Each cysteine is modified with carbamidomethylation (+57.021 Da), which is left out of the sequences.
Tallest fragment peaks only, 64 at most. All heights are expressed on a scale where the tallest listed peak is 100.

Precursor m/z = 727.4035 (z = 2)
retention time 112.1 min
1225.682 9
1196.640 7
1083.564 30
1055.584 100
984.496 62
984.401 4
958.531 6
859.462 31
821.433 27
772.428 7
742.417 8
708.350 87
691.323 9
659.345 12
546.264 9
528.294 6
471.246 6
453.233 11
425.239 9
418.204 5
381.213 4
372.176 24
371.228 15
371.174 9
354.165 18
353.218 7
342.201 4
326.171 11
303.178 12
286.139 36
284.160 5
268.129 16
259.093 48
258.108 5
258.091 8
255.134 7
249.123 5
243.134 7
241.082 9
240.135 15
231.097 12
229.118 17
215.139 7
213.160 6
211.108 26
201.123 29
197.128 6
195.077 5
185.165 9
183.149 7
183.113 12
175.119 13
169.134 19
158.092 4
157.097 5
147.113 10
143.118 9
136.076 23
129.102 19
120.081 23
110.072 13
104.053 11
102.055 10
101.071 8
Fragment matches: 175.12 is y1; 303.18 is y3; 418.20 is y4; 546.26 is y5; 659.35 is y6; 772.43 is y7; 859.46 is y8; 958.53 is y9; 1055.58 is y10; 528.29 is y10^2+; 1225.68 is y12; 229.12 is b2; 286.14 is b3; 158.09 is y1-NH3; 211.11 is b2-H2O; 268.13 is b3-H2O; 381.21 is b4-H2O; 102.06 is a1; 201.12 is a2; 284.16 is int(PVS); 101.07 is immonium Q
Likeliest peptide: EVGLPVSLIQDAGR
Confidence: 99%
Other possibilities: none found
Modifications: none | Elemental formula: C63H108N18O21 | Precursor error: -0.8 ppm | Protein: Peptidyl-tRNA hydrolase 2, mitochondrial (ptrh2, A0A8P4KRM1) | Residues: 127-140 | Measured neutral mass: 1452.792 Da | Order not fixed by the main ion series: E1-V2, A12-G13
Probable co-eluting peptide: EEIVYLPCIYR/2 at m/z 727.87, with 259.09 is b2; 372.18 is b3; 471.25 is b4; 708.35 is y5; 821.43 is y6; 984.50 is y7; 1083.56 is y8

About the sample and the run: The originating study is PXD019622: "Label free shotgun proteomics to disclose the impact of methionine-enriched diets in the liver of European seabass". The origin of the sample is Dicentrarchus labrax. Cleaved with trypsin. Analysis was carried out on Q Exactive.